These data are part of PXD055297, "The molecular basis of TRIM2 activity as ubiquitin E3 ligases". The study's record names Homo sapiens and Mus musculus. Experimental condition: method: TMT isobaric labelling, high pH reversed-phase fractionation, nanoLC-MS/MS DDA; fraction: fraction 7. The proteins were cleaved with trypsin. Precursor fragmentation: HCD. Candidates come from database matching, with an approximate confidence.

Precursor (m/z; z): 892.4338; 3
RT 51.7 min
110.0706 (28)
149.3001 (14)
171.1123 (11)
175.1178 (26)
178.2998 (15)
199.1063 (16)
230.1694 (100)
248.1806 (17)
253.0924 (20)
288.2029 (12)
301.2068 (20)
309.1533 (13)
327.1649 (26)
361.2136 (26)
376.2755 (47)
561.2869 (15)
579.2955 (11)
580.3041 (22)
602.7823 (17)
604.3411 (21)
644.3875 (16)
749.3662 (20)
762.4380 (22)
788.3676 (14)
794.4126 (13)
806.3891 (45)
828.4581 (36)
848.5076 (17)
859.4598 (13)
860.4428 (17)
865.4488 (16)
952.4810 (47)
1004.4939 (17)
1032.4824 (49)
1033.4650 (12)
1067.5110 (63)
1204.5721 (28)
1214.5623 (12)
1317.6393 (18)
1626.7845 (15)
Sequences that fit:
1) [TMT6plex]-MAESTGPEPTQLHDSASFAQVSR [0.99]
Monoisotopic mass: 2674.2860 Da
Precursor error: -2.4 ppm
Order not fixed by the main ion series: A2-E3, S4-T5, P7-E8, P9-Q11, S17-S22
Ion assignments: immonium H at 110.07; internal-PT-CO at 171.11; y1 at 175.12; internal-PT at 199.11; cleaved tag at 230.17; internal-HD at 253.09; internal-PTQ-H2O at 309.15; internal-PTQ at 327.16; b1 at 361.21; b3 at 561.29; y11++ at 602.78; b5 at 749.37; b6-H2O at 788.37; y7 at 794.41; b6 at 806.39; y8 at 865.45; y9 at 952.48; a8 at 1004.49; b8 at 1032.48; y10 at 1067.51; y11 at 1204.57; y12 at 1317.64; y15-NH3 at 1626.78